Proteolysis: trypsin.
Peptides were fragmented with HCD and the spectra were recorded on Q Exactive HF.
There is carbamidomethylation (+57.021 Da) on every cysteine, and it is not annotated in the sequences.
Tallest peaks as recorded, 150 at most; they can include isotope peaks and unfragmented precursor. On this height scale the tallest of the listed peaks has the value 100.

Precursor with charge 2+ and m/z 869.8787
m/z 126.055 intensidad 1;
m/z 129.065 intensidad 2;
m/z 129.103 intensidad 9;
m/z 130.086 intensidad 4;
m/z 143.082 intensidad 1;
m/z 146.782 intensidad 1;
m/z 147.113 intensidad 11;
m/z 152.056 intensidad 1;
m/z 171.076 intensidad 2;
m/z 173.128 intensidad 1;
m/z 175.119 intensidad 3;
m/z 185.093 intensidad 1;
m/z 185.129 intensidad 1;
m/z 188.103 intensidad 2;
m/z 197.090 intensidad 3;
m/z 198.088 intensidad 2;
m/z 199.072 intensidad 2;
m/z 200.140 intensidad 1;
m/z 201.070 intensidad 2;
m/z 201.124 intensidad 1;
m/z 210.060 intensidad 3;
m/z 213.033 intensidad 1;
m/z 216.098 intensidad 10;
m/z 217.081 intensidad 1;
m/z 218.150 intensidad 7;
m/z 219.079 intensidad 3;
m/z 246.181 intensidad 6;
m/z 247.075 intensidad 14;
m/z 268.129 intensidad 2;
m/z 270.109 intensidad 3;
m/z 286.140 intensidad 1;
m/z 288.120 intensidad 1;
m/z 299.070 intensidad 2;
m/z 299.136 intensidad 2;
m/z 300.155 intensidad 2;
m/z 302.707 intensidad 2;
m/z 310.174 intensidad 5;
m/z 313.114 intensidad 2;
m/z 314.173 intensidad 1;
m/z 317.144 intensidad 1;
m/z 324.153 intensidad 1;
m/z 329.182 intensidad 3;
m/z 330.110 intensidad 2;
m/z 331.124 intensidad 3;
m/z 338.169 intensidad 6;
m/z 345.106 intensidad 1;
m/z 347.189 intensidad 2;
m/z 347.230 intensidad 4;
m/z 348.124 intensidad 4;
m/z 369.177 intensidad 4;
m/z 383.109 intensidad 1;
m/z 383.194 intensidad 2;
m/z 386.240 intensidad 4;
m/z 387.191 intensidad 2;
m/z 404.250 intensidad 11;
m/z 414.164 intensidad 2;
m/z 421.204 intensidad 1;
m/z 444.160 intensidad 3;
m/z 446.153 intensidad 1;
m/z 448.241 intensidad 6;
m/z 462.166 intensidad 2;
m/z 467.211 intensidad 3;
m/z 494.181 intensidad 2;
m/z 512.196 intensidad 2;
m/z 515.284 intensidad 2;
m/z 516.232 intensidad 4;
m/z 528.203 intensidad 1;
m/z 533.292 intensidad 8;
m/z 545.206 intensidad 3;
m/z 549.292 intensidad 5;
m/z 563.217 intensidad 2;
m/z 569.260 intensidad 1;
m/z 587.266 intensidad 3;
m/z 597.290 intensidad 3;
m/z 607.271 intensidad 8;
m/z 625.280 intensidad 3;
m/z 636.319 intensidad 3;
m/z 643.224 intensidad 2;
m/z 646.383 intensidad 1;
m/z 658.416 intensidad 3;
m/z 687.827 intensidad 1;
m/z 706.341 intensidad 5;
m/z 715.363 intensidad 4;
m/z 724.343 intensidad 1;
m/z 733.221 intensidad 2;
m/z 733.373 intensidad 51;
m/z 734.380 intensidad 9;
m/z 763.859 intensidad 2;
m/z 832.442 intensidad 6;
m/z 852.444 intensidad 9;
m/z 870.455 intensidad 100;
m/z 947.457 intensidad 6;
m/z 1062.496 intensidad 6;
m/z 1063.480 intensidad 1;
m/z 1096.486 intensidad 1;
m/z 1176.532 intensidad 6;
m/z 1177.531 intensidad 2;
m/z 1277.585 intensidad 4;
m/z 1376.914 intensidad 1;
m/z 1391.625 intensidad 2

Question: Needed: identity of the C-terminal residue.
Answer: Residue: lysine (K).

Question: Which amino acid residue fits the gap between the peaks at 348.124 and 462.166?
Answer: Peak-to-peak difference 114.042; matches asparagine (N), residue mass 114.043.

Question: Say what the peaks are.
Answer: 147.113 [y1 +K], 218.150 [y2 +A], 347.189 [y3 +E], 448.241 [y4 +T], 549.292 [y5 +T], 636.319 [y6 +S], 733.373 [y7 +P], 832.442 [y8 +V], 1062.496 [y10 +DD], 1176.532 [y11 +N], 1277.585 [y12 +T], 1391.625 [y13 +N], 247.075 [b2 +MD], 348.124 [b3 +T], 462.166 [b4 +N], 563.217 [b5 +T], 129.103 [y1-18], 130.086 [y1-17], 200.140 [y2-18], 201.124 [y2-17], 329.182 [y3-18], 715.363 [y7-18], 330.110 [b3-18], 444.160 [b4-18], 545.206 [b5-18], 219.079 [a2], 185.093 [internal PS], 188.103 [internal TN-28], 198.088 [internal TN-18], 199.072 [internal DT-18], 216.098 [internal TN], 217.081 [internal DT], 268.129 [internal PST-18], 286.140 [internal PST], 299.136 [internal TNT-18], 313.114 [internal DTN-18], 317.144 [internal TNT], 331.124 [internal DTN], 345.106 [internal NDD], 387.191 [internal PSTT], 446.153 [internal TNDD], 516.232 [internal PSTTE], 587.266 [internal PSTTEA], 734.380 [y7 isotope], 1177.531 [y11 isotope]

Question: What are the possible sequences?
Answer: MDTNTNDDVPSTTEAK
Probability: 99%
Lower-ranked matches: -

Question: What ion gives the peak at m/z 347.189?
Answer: m/z 347.189, ion y3, the last 3 residues (EAK), charge 1+.